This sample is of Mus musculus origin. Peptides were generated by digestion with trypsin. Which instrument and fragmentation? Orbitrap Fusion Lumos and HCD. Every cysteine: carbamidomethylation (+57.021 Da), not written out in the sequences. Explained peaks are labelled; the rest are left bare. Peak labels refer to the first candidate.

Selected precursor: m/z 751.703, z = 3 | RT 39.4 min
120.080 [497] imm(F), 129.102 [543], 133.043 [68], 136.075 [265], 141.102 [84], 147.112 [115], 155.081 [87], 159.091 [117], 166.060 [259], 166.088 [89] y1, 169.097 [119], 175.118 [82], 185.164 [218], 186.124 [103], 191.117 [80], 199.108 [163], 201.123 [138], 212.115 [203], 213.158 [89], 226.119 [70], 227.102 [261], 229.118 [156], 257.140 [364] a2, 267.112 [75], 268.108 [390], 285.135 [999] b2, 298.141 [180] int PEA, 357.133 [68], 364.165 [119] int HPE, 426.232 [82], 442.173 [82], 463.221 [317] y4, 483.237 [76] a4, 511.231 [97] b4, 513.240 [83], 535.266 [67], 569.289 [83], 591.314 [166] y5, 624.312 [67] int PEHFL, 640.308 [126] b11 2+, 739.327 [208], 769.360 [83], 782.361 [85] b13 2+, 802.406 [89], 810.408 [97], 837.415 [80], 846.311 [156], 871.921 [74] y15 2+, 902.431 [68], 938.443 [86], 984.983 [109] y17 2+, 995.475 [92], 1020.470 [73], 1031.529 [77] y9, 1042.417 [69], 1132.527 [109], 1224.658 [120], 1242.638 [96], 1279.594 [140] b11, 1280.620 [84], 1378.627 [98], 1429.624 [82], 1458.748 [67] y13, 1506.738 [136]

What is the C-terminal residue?
F (phenylalanine).

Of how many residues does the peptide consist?
The peptide has 19 residues.

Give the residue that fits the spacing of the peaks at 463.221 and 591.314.
The difference is 128.093, which corresponds to lysine (K), residue mass 128.095.

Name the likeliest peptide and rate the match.
FHPEHFLDAQGHFVKPEAF - high

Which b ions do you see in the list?
b2, b4, b11 and b13.

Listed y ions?
y1, y4, y5, y9, y13, y15 and y17.